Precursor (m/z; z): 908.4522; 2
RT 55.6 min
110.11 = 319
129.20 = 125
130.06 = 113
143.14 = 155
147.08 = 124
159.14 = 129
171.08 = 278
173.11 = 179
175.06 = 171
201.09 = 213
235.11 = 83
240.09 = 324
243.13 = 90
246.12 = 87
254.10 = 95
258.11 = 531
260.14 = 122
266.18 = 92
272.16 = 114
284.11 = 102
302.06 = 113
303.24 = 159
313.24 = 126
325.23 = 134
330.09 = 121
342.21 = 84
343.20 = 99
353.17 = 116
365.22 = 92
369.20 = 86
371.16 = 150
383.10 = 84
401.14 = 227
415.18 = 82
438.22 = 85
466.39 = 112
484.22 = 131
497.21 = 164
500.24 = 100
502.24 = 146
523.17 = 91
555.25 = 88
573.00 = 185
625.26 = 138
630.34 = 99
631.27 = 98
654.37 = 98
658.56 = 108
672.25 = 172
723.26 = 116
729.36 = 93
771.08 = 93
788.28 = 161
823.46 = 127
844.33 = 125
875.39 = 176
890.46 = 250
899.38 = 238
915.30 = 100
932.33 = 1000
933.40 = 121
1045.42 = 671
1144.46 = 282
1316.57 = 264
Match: VASLEGDVLGSYQH[Carbamidomethyl]GAR
Assignment confidence: 0.90
Lower-ranked matches: n/a
Modified residues: carbamidomethylation on H14
Chemical formula: C77H122N24O27
Precursor error: -0.7 ppm
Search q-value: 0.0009
Neutral mass: 1814.890 Da
Order not shown by the fragments: V1-A2
Peak identities:
143.14,a2
171.08,b2
175.06,y1
240.09,b3-18
246.12,y2
258.11,b3
303.24,y3
343.20,a4
353.17,b4-18
371.16,b4
497.21,y4
500.24,b5
523.17,y9^2+
573.00,y10^2+
625.26,y5
630.34,y11^2+
672.25,b7
723.26,y13^2+
788.28,y6
823.46,y15^2+
875.39,y7
899.38,parent-18^2+
915.30,y8-17
932.33,y8
933.40,y8 M+1
1045.42,y9
1144.46,y10
1316.57,y12

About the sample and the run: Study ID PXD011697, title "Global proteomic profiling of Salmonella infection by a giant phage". The origin of the sample is Salmonella phage SPN3US. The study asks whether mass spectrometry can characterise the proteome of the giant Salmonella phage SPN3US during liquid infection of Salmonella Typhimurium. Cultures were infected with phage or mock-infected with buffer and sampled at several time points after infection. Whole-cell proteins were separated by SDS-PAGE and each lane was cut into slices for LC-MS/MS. Conditions of this sample: material: cells; medium: M9CA medium with glucose. Enzymatic digestion was performed using trypsin. These spectra were measured on Orbitrap Fusion Lumos. Fragment masses are of low resolution, good to about 0.5 m/z.